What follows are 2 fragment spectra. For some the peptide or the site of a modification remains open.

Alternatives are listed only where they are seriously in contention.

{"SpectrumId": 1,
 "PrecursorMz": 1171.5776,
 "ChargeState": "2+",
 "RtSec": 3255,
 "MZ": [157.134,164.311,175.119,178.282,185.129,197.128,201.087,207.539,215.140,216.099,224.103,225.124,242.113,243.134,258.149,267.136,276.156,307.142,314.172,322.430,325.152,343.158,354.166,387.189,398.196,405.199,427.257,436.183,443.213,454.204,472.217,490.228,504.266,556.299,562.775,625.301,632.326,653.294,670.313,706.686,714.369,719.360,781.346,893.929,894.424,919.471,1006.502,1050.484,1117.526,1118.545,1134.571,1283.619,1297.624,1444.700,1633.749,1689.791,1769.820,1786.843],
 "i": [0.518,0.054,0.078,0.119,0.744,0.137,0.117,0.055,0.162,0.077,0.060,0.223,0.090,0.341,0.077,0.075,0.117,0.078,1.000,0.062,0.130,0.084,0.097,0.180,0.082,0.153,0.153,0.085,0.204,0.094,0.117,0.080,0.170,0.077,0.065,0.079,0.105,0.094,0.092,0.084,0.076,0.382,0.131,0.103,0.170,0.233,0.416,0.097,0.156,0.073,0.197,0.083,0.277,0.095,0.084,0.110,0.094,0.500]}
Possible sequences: none found

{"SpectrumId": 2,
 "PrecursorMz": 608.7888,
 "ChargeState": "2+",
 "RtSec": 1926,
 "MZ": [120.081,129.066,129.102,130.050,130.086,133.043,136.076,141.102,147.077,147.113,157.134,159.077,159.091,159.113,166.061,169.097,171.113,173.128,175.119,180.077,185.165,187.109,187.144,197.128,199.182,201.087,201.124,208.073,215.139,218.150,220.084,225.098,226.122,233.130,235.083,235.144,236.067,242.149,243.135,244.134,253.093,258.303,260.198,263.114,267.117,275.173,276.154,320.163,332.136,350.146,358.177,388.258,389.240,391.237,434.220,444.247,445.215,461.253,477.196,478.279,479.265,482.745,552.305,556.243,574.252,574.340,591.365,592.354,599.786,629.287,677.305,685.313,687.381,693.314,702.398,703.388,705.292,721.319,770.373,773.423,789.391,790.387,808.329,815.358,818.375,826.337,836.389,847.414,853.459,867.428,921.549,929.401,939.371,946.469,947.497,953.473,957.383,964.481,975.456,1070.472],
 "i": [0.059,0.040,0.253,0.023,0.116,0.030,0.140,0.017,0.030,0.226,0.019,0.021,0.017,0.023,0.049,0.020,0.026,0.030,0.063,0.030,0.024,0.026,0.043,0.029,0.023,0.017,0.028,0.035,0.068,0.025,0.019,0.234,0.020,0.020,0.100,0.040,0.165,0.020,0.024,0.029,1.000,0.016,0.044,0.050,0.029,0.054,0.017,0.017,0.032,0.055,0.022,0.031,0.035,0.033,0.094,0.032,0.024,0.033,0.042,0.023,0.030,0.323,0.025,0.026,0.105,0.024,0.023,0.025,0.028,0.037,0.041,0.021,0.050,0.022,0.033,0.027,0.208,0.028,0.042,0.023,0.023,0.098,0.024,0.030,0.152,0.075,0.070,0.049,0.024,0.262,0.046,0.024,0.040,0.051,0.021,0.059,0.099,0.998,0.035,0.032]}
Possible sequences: {"DHPPYAEM[Oxidation]IK": "70%", "DHPP[Oxidation]YAEMIK": "25%"}
Same sequence; the site is what is uncertain.
Matched peaks for the first candidate:
* 129.102 = y1-H2O
* 130.086 = y1-NH3
* 136.076 = imm. Y
* 147.113 = y1
* 201.087 = internal-AE
* 225.098 = a2
* 235.083 = b2-H2O
* 253.093 = b2
* 260.198 = y2
* 332.136 = b3-H2O
* 350.146 = b3
* 358.177 = internal-PPY
* 434.220 = y7^2
* 482.745 = y8^2
* 599.786 = parent-H2O^2
* 705.292 = internal-PPYAEM[Oxidation]
* 721.319 = internal-PYAEM[Oxidation]I
* 770.373 = y6
* 867.428 = y7
* 939.371 = b8-H2O
* 946.469 = y8-H2O
* 957.383 = b8
* 964.481 = y8
* 1070.472 = b9

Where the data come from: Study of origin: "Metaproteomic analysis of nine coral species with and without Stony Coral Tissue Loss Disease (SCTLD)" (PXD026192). The sample: organism: Pseudodiploria clivosa; material: coral nubbin (tissue with skeleton). Proteins were cut into peptides with trypsin. Data acquired on Orbitrap Fusion Lumos.